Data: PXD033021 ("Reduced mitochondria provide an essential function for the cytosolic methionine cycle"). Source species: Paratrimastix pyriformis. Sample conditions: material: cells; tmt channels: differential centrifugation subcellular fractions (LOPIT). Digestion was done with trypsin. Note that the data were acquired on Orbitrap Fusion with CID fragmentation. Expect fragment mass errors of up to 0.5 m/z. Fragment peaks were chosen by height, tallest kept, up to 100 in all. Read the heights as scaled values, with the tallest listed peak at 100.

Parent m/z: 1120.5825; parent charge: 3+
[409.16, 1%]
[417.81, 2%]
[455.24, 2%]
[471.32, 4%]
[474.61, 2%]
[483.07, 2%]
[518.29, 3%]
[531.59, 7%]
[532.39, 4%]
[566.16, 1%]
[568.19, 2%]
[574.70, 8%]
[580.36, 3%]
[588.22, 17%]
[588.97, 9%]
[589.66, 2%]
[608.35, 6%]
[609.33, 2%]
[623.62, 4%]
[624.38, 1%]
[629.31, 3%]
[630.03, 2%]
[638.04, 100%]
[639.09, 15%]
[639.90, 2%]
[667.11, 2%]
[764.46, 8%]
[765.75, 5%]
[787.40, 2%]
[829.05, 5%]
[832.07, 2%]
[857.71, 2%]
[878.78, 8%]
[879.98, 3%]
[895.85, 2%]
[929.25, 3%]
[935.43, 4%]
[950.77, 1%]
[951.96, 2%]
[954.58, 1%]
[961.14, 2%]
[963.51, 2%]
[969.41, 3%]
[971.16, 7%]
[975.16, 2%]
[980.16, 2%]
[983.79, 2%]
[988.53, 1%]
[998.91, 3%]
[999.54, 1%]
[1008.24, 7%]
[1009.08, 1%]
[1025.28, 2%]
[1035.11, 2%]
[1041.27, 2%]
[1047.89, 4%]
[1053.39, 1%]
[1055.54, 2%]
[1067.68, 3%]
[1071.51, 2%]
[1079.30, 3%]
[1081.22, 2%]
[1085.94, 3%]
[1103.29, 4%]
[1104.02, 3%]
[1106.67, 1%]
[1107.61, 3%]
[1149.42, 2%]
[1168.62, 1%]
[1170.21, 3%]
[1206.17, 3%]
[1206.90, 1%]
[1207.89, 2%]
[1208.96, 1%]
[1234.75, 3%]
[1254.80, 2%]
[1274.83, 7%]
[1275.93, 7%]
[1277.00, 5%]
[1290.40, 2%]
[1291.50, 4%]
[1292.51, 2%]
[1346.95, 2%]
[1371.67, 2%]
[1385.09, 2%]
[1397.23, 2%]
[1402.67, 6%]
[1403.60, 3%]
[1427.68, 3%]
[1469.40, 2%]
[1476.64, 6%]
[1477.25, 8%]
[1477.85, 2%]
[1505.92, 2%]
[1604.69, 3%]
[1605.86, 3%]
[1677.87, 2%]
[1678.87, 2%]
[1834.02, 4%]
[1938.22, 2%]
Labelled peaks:
b6^2	417.81
b3	471.32
b9^2	588.22
b4	608.35
b4 iso1	609.33
b10^2	638.04
b13^2	764.46
b14^2	829.05
b16^2	929.25
b18^2	1008.24
b10	1274.83
b10 iso1	1275.93
b11	1371.67
y15	1402.67
y15 iso1	1403.60
y17	1604.69
Putative IDs:
#1 (+229.16)-LAGHPENNLVPGVEVTTGPLGQGISNAVGMAM | 99%
Modified residues: a TMT 6/10/11-plex tag on the N-terminus | Chemical formula: C142[13C]4H240N39[15N]O46S2 | Theoretical neutral mass: 3358.7216 Da | Precursor mass error: +1.2 ppm | Matched intensity: 43% | Cleavages seen: 12 of 31 | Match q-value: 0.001 | Protein: transketolase (PAPYR_458, A0ABQ8UYJ8) | Position in protein: 271-302 | Neutral mass: 3358.726 Da | Residues whose order the peaks leave open: L1-G3, P5-E6, N7-L9, G12-V13, P19-M32